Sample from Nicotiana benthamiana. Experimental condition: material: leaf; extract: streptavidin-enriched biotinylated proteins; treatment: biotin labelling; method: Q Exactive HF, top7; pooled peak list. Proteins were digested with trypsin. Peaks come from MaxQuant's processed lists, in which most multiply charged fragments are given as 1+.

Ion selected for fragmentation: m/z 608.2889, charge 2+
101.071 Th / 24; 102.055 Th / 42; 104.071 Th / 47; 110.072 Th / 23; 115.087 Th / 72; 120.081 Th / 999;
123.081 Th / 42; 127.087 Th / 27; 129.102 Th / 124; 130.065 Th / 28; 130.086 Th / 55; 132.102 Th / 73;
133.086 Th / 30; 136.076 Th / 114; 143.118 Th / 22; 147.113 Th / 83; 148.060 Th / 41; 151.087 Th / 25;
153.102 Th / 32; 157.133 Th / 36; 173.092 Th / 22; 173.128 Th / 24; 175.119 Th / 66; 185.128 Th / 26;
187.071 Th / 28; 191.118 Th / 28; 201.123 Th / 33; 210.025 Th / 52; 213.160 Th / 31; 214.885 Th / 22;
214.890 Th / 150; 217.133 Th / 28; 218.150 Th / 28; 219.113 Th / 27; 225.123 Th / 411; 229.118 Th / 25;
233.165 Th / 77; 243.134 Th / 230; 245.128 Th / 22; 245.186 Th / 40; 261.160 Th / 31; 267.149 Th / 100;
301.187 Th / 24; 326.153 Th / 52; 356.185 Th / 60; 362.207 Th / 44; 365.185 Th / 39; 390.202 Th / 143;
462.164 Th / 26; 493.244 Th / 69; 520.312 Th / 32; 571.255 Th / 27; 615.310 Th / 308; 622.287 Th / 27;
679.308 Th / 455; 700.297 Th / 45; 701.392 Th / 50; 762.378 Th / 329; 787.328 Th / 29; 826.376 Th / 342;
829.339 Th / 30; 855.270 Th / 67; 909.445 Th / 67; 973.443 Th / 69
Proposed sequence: [+42.0106]-SLFFGEQM[+15.9949]AK (confident, 99%)
Mods: acetylation on the N-terminus and oxidation on M8
Molecular formula: C55H82N12O17S
Precursor mass error: -0.8 ppm
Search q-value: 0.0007
Measured neutral mass: 1214.563 Da
Ion assignments:
| m/z | ion |
|---|---|
| 101.071 | imm Q |
| 102.055 | a1 |
| 120.081 | imm F |
| 129.102 | y1-H2O |
| 130.086 | y1-NH3 |
| 147.113 | y1 |
| 187.071 | internal GE |
| 201.123 | y2-NH3 |
| 218.150 | y2 |
| 225.123 | b2-H2O |
| 233.165 | internal LF-CO |
| 243.134 | b2 |
| 261.160 | internal LF |
| 301.187 | y3-CH4SO |
| 362.207 | a3 |
| 365.185 | y3 |
| 390.202 | b3 |
| 462.164 | internal GEQM[+15.9949] |
| 493.244 | y4 |
| 615.310 | y6-CH4SO |
| 622.287 | y5 |
| 679.308 | y6 |
| 762.378 | y7-CH4SO |
| 826.376 | y7 |
| 909.445 | y8-CH4SO |
| 973.443 | y8 |